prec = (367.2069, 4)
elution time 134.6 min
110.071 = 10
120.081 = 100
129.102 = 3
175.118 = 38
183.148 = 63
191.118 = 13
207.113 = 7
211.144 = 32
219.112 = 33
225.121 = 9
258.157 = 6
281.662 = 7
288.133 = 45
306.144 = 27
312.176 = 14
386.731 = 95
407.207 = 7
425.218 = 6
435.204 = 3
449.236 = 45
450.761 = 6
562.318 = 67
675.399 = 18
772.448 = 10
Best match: FASFLGAPIIHHR [confident, 99%]
Modified residues: none; Elemental formula: C70H104N20O15; Calculated monoisotopic mass: 1464.7990 Da; Precursor error: -0.3 ppm; Share of listed intensity explained: 97%; Bonds covered: 9 of 12; From protein: phosphoenolpyruvate--protein phosphotransferase (ptsP, Q88CN5); Protein's organism: Pseudomonas putida; Observed mass: 1464.798 Da
Assigned peaks: 110.071 [immonium H]; 120.081 [immonium F]; 175.118 [y1]; 183.148 [int(PI-28)]; 191.118 [a2]; 211.144 [int(PI)]; 219.112 [b2]; 225.121 [y3(2+)]; 258.157 [y6(3+)]; 281.662 [y4(2+)]; 288.133 [b3-18]; 306.144 [b3]; 312.176 [y2]; 386.731 [y6(2+)]; 435.204 [b4-18]; 449.236 [y3]; 450.761 [y8(2+)]; 562.318 [y4]; 675.399 [y5]; 772.448 [y6]

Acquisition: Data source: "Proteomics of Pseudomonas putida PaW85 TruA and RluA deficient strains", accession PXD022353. The sample was taken from Pseudomonas putida KT2440. Conditions of this sample: strain: PaW85 (KT2440 isogenic); material: whole cells; genotype: rluA deletion; medium: M9 glucose + casamino acids; time: mid-log phase. Enzymatic digestion was performed using trypsin. These spectra were measured on LTQ Orbitrap XL.